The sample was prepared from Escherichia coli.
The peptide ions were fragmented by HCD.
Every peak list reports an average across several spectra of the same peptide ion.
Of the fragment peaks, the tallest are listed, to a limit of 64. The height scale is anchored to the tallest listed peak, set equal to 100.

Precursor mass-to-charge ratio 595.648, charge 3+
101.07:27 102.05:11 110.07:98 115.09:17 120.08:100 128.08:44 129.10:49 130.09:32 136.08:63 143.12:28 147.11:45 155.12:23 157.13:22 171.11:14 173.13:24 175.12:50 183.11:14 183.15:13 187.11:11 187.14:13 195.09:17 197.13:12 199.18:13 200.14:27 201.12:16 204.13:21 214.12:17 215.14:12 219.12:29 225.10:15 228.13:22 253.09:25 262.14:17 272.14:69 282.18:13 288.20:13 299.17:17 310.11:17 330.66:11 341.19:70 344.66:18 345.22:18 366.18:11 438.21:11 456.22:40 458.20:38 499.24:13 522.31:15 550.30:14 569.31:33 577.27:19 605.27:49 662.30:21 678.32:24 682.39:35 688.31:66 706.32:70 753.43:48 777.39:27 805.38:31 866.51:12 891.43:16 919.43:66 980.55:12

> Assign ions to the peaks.
y1 +K (147.11); y2 +G (204.13); y3 +H (341.19); y4 +D (456.22); y5 +I (569.31); y6 +L (682.39); y7 +A (753.43); y8 +I (866.51); y9 +N (980.55); b2 +RN[+0.9840] (272.14); b4 +GE (458.20); b5 +F (605.27); b6 +T (706.32); b7 +V (805.38); b8 +N (919.43); y1-H2O (129.10); y1-NH3 (130.09); y2-NH3 (187.11); y4-H2O (438.21); b6-H2O (688.31); b6-H2O++ (344.66); a5 (577.27); a6 (678.32); a7 (777.39); a8 (891.43); int(TV-CO) (173.13); int(TV-H2O) (183.11); int(HG) (195.09); int(NI-CO) (200.14); int(TV) (201.12); int(VN) (214.12); int(DH-CO) (225.10); int(NI) (228.13); int(DH) (253.09); int(NIA) (299.17); int(DHG) (310.11); int(IDH) (366.18); immonium E (102.05); immonium H (110.07); immonium F (120.08)

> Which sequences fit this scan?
{"RN[+0.9840]GEFTVNIALIDHGK": "99%"}

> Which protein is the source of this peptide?
3'(2'),5'-bisphosphate nucleotidase CysQ (cysQ, P22255), residues 94 to 109.

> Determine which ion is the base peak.
The signal at m/z 120.08 corresponds to immonium F, namely the immonium ion of phenylalanine.